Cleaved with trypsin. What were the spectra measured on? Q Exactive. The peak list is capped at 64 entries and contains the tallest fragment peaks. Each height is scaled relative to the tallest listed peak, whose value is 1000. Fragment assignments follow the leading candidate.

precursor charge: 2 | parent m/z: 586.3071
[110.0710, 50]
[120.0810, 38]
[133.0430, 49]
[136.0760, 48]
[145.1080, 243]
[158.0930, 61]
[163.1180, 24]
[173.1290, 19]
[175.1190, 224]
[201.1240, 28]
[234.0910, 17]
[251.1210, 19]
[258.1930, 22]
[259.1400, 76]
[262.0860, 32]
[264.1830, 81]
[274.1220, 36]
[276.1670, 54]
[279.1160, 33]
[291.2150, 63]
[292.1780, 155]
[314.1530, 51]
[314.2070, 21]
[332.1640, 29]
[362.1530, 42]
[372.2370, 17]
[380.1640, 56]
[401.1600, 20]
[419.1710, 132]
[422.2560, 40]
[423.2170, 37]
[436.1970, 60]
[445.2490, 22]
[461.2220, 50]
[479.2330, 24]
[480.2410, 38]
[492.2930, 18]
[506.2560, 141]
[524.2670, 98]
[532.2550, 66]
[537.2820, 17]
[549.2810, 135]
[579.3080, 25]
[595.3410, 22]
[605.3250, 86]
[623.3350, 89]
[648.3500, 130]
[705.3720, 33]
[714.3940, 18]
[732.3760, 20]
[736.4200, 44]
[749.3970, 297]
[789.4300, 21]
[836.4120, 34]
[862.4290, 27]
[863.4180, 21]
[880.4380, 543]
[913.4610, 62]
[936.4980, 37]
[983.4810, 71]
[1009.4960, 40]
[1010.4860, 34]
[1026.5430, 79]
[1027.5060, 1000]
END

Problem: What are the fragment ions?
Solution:
ion	m/z
y1	175.1190
y2	276.1670
y3	436.1970
y4	549.2810
y5	648.3500
y6	749.3970
y7	880.4380
b1	292.1780
b2	423.2170
b3	524.2670
b4	623.3350
b5	736.4200
y1-NH3	158.0930
y2-NH3	259.1400
y3-NH3	419.1710
y4-NH3	532.2550
y6-NH3	732.3760
y7-H2O	862.4290
y7-NH3	863.4180
b3-H2O	506.2560
b4-H2O	605.3250
a1	264.1830
a4	595.3410
internal TV-CO	173.1290
internal TV	201.1240
internal C[Carbamidomethyl]T-CO	234.0910
internal C[Carbamidomethyl]T	262.0860
internal LC[Carbamidomethyl]	274.1220
internal MTV-H2O	314.1530
internal TVL	314.2070
internal MTV	332.1640
internal MTVL	445.2490
imm(F)	120.0810
imm(C(cam))	133.0430
tag ion	145.1080

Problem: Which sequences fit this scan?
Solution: [iTRAQ4plex]-FMTVLC[Carbamidomethyl]TR - very high

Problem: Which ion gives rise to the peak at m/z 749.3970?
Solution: The peak at m/z 749.3970 is the ion y6, which here means the last 6 residues (TVLCTR), charge 1+.

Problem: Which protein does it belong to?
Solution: Annexin A6 (Anxa6, P14824), residues 547 to 554.

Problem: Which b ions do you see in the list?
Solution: b1, b2, b3, b4 and b5.

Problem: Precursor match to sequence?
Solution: From the calculated m/z, 586.3078, an error of -1.3 ppm follows.